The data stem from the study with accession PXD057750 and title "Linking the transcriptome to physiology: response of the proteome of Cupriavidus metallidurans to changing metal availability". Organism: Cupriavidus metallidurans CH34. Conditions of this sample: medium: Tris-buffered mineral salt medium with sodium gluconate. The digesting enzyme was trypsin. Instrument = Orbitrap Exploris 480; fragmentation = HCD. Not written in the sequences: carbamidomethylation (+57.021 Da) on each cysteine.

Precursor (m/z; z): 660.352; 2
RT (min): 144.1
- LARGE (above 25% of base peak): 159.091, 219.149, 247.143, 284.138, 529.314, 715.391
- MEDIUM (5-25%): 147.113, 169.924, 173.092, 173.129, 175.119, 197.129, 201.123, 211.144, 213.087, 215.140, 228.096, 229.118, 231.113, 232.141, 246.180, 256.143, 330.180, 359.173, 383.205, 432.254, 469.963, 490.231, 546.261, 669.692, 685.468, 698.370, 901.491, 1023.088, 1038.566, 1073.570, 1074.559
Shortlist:
  VFTAWWPWVK [0.99]
Share of listed intensity explained: 65%
Protein: ABC-type dipeptide/oligopeptide/nickel transport system, substrate binding protein (dppA, Q1LEI6)
Protein positions: 534-543
Species: Cupriavidus metallidurans
Neutral mass: 1318.689 Da
Cleavage: one end was not made by the enzyme
Order not shown by the fragments: V1-F2, T3-W5
Peak labels:
147.113 → y1
159.091 → Imm-W
173.092 → internal TA
219.149 → a2
246.180 → y2
247.143 → b2
256.143 → internal WP-CO
284.138 → internal WP
330.180 → b3-H2O
359.173 → internal TAW
383.205 → internal PWV
432.254 → y3
529.314 → y4
698.370 → y5-NH3
715.391 → y5
1073.570 → y8